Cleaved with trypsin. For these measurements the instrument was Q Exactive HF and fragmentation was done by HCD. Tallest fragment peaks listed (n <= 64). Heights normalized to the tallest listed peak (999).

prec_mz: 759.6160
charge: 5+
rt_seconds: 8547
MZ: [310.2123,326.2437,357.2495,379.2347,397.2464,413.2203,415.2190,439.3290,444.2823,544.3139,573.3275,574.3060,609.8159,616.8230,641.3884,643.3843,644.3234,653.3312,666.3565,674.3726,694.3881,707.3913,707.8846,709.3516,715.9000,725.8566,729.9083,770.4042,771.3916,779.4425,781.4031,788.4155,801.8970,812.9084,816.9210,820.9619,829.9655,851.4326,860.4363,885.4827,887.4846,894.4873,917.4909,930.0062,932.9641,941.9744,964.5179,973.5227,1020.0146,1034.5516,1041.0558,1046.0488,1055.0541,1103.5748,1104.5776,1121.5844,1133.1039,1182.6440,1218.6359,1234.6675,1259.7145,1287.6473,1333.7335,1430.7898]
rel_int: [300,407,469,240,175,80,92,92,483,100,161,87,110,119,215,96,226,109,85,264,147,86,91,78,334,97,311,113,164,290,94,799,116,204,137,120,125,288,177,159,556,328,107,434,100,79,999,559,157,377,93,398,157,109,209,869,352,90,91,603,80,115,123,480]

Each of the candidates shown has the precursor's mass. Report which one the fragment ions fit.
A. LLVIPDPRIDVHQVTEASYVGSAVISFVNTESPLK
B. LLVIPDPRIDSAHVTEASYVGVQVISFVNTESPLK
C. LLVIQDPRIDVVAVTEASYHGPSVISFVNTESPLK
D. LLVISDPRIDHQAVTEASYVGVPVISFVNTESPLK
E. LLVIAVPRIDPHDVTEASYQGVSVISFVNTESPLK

Answer: D

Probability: 0.99
Labelled peaks:
964.5179  b18-H2O++
1121.5844  y10
788.4155  y7
1234.6675  y11
973.5227  b18++
887.4846  y8
444.2823  y4
1430.7898  y13
357.2495  y3
930.0062  b17++
326.2437  b3
1046.0488  b19-H2O++
1034.5516  y9
1133.1039  b21++
715.9000  y13++
894.4873  b16++
729.9083  b13++
310.2123  int(PVI)
779.4425  b14++
674.3726  y6
641.3884  b6
397.2464  int(PVIS)
771.3916  y7-NH3
573.3275  y5
885.4827  b16-H2O++
1055.0541  b19++
694.3881  b12++
829.9655  b15++
1333.7335  y12
820.9619  b15-H2O++
770.4042  y7-H2O
1103.5748  y10-H2O
544.3139  int(PVISF)
643.3843  int(PVISFV)
415.2190  int(VISD)
439.3290  b4
1182.6440  b22++
707.3913  y13-NH3++
1259.7145  b11